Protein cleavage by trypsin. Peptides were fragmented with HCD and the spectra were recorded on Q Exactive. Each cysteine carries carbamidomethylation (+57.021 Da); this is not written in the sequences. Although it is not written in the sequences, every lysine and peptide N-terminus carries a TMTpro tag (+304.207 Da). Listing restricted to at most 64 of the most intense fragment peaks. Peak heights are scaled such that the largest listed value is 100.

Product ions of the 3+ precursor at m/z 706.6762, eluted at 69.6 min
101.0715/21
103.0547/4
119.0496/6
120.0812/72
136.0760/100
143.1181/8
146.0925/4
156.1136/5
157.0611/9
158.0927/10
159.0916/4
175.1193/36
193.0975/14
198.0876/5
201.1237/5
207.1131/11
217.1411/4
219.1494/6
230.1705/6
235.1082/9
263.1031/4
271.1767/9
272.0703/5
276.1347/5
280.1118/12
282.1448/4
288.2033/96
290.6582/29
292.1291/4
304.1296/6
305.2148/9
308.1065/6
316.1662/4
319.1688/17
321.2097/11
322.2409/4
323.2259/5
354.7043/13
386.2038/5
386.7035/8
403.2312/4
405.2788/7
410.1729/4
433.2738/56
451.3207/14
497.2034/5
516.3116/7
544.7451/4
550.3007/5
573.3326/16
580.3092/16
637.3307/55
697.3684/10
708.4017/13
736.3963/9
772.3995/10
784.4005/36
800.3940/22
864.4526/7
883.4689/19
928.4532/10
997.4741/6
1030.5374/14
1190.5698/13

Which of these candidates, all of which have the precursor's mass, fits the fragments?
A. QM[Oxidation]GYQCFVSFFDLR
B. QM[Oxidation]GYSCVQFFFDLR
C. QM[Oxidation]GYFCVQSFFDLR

Candidate A. b and y ion matches: 14 for A, 9 for B and 10 for C.

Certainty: near certain
What each peak is: [(136.0760, "immonium Y"), (288.2033, "y2"), (120.0812, "immonium F"), (433.2738, "b1"), (637.3307, "b3"), (784.4005, "y6"), (175.1193, "y1"), (800.3940, "b4"), (101.0715, "immonium Q"), (883.4689, "y7"), (573.3326, "b3-CH4SO"), (580.3092, "b2"), (1030.5374, "y8"), (1190.5698, "y9"), (280.1118, "internal CF-CO"), (207.1131, "internal SF-CO"), (158.0927, "y1-NH3"), (772.3995, "a4"), (697.3684, "y5"), (928.4532, "b5"), (305.2148, "whole tag"), (736.3963, "b4-CH4SO"), (271.1767, "y2-NH3"), (235.1082, "internal SF"), (405.2788, "a1"), (516.3116, "b2-CH4SO"), (864.4526, "b5-CH4SO"), (308.1065, "internal CF"), (386.2038, "y3-NH3"), (550.3007, "y4"), (497.2034, "internal SFFD"), (403.2312, "y3"), (410.1729, "internal FFD"), (292.1291, "internal YQ"), (263.1031, "internal FD")]